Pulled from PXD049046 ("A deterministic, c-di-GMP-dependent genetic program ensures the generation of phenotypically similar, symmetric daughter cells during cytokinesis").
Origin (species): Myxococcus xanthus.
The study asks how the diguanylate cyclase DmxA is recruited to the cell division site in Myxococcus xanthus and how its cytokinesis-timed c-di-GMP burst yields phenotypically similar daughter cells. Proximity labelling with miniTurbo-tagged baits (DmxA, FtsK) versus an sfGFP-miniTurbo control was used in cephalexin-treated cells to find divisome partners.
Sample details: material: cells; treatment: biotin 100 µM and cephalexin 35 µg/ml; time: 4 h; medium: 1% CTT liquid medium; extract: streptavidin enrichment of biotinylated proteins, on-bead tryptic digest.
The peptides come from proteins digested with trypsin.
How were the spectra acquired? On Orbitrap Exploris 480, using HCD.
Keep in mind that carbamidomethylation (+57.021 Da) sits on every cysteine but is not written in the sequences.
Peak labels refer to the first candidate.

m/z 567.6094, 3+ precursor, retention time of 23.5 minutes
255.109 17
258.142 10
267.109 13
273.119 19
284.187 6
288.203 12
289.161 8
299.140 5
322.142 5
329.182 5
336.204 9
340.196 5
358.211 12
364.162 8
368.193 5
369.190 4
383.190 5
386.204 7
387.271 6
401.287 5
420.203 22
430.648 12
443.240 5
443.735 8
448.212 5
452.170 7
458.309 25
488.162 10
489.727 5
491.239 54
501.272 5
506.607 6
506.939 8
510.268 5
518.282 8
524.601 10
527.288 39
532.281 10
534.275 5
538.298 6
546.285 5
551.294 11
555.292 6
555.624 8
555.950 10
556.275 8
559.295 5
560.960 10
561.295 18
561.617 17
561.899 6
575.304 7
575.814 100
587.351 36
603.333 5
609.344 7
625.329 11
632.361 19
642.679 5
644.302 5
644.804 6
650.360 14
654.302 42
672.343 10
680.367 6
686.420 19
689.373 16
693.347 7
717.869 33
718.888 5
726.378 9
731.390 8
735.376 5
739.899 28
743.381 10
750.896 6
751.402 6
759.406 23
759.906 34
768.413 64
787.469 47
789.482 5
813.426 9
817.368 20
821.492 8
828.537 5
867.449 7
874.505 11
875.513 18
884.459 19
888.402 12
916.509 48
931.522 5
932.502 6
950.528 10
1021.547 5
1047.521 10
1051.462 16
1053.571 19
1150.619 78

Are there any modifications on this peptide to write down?
No modifications to list.

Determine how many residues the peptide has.
It has 14 residues.

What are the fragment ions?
{"y2 +NR": 289.16, "y3 +M": 420.20, "y4 +A": 491.24, "y5 +Y": 654.30, "y6 +Y": 817.37, "y7 +A": 888.40, "y8 +Y": 1051.46, "y10 2+ +HV": 644.30, "b5": 551.29, "b6 +V": 650.36, "b7 +Y": 813.43, "b8 +A": 884.46, "b9 +Y": 1047.52, "b5-NH3": 534.28, "b6-H2O": 632.36, "b8-NH3": 867.45, "prec-H2O 3+": 561.62, "int. VVH": 336.20, "y10 2+ M+1": 644.80}

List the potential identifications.
TNVVHVYAYYAMNR (0.99)
Probable co-eluting peptide: YGTNLPHETVEAVLR (3+, m/z 566.96): y2 288.20, b3 322.14, y3 387.27, y4 458.31, y5 587.35, y6 686.42, y7 787.47, y8 916.51, y9 1053.57, y10 1150.62